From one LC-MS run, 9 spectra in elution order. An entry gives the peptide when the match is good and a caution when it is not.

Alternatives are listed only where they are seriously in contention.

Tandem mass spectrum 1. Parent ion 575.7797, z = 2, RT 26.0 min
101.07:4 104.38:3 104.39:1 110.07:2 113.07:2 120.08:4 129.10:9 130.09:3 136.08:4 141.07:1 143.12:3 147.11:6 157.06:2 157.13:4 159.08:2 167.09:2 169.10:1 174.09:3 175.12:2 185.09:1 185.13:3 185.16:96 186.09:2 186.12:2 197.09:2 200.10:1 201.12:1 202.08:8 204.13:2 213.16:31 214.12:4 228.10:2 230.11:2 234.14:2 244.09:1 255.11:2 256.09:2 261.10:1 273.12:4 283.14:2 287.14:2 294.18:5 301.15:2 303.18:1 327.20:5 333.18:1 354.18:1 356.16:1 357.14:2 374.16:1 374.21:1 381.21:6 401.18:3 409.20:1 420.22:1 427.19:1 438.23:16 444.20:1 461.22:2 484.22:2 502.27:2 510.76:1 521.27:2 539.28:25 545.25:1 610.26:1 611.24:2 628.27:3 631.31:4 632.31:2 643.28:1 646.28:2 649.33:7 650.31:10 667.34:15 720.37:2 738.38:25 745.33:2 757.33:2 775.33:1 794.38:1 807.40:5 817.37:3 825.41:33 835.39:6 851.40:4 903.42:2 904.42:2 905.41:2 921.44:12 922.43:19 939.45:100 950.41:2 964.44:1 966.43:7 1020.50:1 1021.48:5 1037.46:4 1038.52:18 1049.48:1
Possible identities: unknown

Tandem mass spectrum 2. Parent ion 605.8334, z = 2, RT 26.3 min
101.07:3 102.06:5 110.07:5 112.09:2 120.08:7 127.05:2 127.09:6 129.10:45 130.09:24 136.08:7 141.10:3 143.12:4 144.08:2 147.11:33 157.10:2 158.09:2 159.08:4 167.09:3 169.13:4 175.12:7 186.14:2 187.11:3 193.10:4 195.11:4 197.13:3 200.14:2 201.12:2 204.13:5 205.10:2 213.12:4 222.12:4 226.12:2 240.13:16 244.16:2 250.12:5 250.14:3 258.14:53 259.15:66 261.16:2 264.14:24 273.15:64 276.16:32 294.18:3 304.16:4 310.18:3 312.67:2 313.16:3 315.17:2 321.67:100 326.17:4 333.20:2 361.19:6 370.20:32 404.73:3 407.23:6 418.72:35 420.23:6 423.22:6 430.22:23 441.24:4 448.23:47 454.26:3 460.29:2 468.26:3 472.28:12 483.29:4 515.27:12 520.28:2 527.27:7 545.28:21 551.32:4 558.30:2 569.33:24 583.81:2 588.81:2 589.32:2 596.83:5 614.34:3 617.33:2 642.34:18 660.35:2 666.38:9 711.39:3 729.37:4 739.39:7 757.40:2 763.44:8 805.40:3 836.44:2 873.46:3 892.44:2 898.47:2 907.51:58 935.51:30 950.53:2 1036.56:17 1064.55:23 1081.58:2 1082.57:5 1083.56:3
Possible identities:
1. (cam)-RFSPPPPVEK, probability 55%
Fragment ions:
102.06  imm(E)
112.09  imm(R-NH3)
120.08  imm(F)
129.10  y1-H2O
130.09  y1-NH3
147.11  y1
169.13  internal PV-CO
186.14  a1
195.11  internal PP
197.13  internal PV
258.14  y2-H2O
276.16  y2
294.18  internal PPV
312.67  b5-H2O(2+)
313.16  b5-NH3(2+)
321.67  b5(2+)
326.17  internal PVE
333.20  a2
370.20  b6(2+)
418.72  b7(2+)
420.23  a3
423.22  internal PPVE
430.22  b3-H2O
448.23  b3
454.26  y4-H2O
472.28  y4
520.28  internal PPPVE
527.27  b4-H2O
545.28  b4
551.32  y5-H2O
569.33  y5
596.83  precursor-H2O(2+)
614.34  a5
617.33  internal PPPPVE
642.34  b5
666.38  y6
711.39  a6
739.39  b6
763.44  y7
836.44  b7
907.51  a8
935.51  b8
1036.56  a9
1064.55  b9

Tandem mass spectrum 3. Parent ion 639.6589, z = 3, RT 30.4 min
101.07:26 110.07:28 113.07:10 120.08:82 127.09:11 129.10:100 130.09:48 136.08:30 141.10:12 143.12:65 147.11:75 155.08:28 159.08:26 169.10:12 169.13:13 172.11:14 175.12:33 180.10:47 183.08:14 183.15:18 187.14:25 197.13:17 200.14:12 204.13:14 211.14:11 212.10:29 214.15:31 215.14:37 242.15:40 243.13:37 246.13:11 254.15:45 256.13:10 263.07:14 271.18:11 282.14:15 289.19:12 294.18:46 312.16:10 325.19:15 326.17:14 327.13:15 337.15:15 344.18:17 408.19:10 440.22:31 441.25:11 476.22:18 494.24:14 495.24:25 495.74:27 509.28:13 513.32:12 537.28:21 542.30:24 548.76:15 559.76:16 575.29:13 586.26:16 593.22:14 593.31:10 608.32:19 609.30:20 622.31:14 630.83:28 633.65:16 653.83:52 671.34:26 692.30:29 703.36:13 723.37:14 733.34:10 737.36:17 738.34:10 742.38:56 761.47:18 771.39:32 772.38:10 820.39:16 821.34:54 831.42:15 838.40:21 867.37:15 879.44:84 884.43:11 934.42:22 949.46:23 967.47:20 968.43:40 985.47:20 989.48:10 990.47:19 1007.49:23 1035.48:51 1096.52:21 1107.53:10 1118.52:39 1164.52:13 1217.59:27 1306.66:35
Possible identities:
1. QAGPASVPLKTEEE(cam)FEK, probability 10%
2. QAGPASVPLKTEE(cam)EFEK, probability 10%
3. QAGPASVPLKTEEEFE(cam)K, probability 10%
Too few site-determining ions to place the modification firmly.
Fragment ions, taking the likeliest candidate:
101.07  a1
120.08  imm(F)
129.10  y1-H2O
130.09  y1-NH3
147.11  y1
172.11  a2
183.08  b2-NH3
256.13  internal PAS
337.15  b4-NH3
408.19  b5-NH3
494.24  b6-H2O
548.76  y8(2+)
593.31  b7-H2O
633.65  precursor-H2O(3+)
653.83  y10(2+)
703.36  y11(2+)
738.34  y5
867.37  y6
968.43  y7
1096.52  y8
1306.66  y10

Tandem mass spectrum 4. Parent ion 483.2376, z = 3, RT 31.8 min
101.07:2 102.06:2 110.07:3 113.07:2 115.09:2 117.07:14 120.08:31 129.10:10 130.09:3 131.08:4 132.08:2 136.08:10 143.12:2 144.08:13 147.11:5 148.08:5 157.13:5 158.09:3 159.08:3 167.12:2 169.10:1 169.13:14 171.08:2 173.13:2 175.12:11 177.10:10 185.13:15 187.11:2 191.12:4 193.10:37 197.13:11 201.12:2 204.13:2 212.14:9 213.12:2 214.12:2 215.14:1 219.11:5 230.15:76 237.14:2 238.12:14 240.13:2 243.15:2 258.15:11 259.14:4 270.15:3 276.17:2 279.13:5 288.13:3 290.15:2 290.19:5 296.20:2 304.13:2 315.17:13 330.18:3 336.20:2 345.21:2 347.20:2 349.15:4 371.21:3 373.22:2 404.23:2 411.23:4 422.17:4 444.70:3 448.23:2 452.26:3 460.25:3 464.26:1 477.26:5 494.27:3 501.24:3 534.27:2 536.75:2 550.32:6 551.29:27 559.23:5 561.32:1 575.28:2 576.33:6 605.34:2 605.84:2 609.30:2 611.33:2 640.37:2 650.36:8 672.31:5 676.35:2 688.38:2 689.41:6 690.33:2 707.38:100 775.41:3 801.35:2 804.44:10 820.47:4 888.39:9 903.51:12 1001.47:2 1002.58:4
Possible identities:
1. TKSPTDEEVTPSR selected as M+1, probability 40%
Fragment ions:
102.06  imm(E)
158.09  y1-NH3
175.12  y1
212.14  b2-H2O
213.12  b2-NH3
230.15  b2
258.15  b5(2+)
444.70  b8(2+)
460.25  y4
609.30  y11(2+)
688.38  y6
888.39  b8

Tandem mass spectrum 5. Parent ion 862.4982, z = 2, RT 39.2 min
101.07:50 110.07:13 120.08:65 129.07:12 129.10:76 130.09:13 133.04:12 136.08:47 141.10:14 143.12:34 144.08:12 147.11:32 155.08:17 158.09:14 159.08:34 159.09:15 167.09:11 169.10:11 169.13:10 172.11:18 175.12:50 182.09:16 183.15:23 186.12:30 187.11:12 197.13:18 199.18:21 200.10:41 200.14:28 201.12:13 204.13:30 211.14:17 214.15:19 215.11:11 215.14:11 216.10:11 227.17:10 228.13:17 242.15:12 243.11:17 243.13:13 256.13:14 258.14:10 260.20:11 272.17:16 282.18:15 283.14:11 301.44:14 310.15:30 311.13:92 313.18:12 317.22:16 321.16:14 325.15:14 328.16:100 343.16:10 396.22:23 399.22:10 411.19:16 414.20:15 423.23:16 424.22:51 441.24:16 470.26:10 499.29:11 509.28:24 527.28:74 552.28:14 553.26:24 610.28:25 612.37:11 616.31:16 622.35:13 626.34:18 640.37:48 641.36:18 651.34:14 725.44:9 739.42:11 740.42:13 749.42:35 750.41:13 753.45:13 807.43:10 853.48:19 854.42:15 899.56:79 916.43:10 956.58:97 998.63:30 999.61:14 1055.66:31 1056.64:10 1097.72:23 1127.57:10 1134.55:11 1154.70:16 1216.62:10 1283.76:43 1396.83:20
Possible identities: no reliable match

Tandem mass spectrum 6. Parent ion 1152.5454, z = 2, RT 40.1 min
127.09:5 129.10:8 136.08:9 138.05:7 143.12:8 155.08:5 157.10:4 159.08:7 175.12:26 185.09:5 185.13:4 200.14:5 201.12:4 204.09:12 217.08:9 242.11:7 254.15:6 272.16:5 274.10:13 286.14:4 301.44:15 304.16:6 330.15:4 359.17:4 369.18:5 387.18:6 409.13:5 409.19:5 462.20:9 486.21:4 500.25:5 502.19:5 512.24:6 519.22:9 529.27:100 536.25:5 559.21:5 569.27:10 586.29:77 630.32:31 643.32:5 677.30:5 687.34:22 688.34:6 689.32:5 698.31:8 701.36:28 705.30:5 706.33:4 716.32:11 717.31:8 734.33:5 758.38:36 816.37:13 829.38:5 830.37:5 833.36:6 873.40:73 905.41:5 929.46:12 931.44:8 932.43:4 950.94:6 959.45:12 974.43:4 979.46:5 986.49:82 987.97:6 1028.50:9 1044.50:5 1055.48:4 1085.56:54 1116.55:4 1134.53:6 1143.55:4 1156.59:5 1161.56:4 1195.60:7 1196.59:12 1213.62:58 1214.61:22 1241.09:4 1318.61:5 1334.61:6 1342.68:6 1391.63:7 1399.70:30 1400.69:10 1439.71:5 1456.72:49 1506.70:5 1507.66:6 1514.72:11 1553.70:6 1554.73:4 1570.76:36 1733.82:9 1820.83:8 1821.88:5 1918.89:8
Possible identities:
1. TDLGPSYNGWQVLD(cam)ATPQER, probability 55%
2. TDLGPSYNGWQVLDATPQE(cam)R, probability 15%
Too few site-determining ions to place the modification firmly.
Fragment ions, taking the likeliest candidate:
127.09  internal GP-CO
136.08  imm(Y)
155.08  internal GP
157.10  internal PS-CO
175.12  y1
185.09  internal PS
217.08  b2
242.11  internal GPS
286.14  internal LD(cam)
304.16  y2
369.18  b4-H2O
387.18  b4
462.20  internal PSYN
486.21  internal NGWQ
512.24  y4-NH3
519.22  internal PSYNG
529.27  y4
630.32  y5
701.36  y6
716.32  b7-H2O
734.33  b7
830.37  b8-H2O
873.40  y7
905.41  b9
950.94  y16-NH3(2+)
959.45  y16(2+)
979.46  y17-NH3(2+)
986.49  y8
987.97  y17(2+)
1044.50  y18(2+)
1085.56  y9
1143.55  precursor-H2O(2+)
1195.60  y10-H2O
1196.59  y10-NH3
1213.62  y10
1318.61  b12
1399.70  y11
1439.71  y12-NH3
1456.72  y12
1570.76  y13
1733.82  y14
1820.83  y15

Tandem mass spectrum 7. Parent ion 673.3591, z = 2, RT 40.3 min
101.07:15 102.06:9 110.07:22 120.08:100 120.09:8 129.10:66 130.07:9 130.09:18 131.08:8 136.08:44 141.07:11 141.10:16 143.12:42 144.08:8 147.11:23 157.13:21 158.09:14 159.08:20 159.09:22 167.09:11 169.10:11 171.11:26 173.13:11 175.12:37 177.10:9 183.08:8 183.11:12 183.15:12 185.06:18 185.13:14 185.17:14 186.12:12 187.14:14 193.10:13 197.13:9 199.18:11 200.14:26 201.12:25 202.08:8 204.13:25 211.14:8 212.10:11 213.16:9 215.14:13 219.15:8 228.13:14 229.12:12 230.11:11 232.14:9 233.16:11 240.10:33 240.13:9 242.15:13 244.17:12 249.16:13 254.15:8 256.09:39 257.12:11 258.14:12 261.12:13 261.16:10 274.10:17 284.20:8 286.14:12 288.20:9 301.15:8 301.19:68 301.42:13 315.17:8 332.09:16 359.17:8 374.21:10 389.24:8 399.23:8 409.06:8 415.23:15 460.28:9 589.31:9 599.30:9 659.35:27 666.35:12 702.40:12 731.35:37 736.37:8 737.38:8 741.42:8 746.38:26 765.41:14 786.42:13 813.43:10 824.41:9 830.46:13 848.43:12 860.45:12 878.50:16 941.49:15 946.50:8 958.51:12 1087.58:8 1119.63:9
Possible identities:
1. DSALQQLEALEK selected as M+1, probability 90%
Bond coverage: 8 of 11
Species: Equus caballus
Fragment ions:
101.07  imm(Q)
102.06  imm(E)
129.10  y1-H2O
130.09  y1-NH3
147.11  y1
185.06  b2-H2O
256.09  b3-H2O
258.14  y2-H2O
274.10  b3
389.24  y3
460.28  y4
589.31  y5
702.40  y6
813.43  y7-NH3
830.46  y7
941.49  y8-NH3
958.51  y8

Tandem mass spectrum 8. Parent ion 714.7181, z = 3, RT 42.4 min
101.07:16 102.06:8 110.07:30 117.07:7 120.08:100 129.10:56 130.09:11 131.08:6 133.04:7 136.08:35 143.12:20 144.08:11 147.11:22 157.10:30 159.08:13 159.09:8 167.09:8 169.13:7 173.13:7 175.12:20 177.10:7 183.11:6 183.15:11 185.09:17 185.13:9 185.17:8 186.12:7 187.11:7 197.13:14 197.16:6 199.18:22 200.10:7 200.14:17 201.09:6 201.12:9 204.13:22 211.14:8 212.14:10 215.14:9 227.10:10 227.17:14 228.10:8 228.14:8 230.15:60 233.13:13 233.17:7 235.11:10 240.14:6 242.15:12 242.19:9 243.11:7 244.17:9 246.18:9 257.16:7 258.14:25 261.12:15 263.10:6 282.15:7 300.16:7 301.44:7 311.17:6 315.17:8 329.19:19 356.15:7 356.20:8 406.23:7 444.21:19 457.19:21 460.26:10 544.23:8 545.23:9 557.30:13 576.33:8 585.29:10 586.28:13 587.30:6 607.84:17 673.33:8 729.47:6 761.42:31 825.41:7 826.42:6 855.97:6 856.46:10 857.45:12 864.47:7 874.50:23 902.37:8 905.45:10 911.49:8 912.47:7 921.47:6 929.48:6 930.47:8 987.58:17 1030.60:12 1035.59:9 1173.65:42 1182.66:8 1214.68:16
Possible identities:
1. SPPYISSPVPFLGH(cam)AIAFGK, probability 35%
Fragment ions:
110.07  imm(H)
120.08  imm(F)
129.10  y1-H2O
130.09  y1-NH3
136.08  imm(Y)
147.11  y1
157.10  a2
185.09  b2
186.12  y2-H2O
187.11  y2-NH3
204.13  y2
282.15  b3
607.84  y11(2+)
1214.68  y11

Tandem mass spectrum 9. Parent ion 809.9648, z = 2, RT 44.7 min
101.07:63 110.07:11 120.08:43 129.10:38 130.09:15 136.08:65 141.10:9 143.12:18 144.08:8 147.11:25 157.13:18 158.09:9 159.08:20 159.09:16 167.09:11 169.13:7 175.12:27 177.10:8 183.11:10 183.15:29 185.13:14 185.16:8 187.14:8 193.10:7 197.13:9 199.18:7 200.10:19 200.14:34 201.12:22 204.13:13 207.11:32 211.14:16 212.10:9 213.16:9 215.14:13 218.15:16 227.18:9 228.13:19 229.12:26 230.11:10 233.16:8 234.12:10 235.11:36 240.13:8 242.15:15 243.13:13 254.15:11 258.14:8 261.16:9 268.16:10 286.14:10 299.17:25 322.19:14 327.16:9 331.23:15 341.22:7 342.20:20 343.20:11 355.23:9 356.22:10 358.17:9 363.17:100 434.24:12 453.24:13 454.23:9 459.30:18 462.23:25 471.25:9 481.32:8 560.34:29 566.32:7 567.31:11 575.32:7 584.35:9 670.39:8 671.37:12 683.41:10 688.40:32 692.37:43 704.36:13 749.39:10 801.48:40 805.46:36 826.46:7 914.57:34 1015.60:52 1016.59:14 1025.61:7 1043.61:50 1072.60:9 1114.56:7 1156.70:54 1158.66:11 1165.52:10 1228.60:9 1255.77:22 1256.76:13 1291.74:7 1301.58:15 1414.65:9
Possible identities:
1. YAQVLELLQTQLAK selected as M+1, probability 99%
Bond coverage: 12 of 13
Species: Equus caballus
Fragment ions:
101.07  imm(Q)
129.10  y1-H2O
130.09  y1-NH3
136.08  imm(Y)
147.11  y1
200.14  y2-H2O
201.12  y2-NH3
207.11  a2
218.15  y2
235.11  b2
299.17  internal AQV
331.23  y3
341.22  internal QVL
342.20  internal VLE
343.20  internal LQT
355.23  internal LLQ
356.22  internal LEL
358.17  internal QTQ
363.17  b3
434.24  a4
459.30  y4
462.23  b4
560.34  y5
575.32  b5
670.39  y6-H2O
671.37  y6-NH3
683.41  y12-H2O(2+)
688.40  y6
704.36  b6
801.48  y7
914.57  y8
1025.61  y9-H2O
1043.61  y9
1156.70  y10
1255.77  y11

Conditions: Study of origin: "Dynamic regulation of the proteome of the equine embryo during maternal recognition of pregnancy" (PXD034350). Biological source: Equus caballus. Enzymatic digestion was performed using trypsin. The fragmentation method was HCD, and the measurements were made on Q Exactive HF.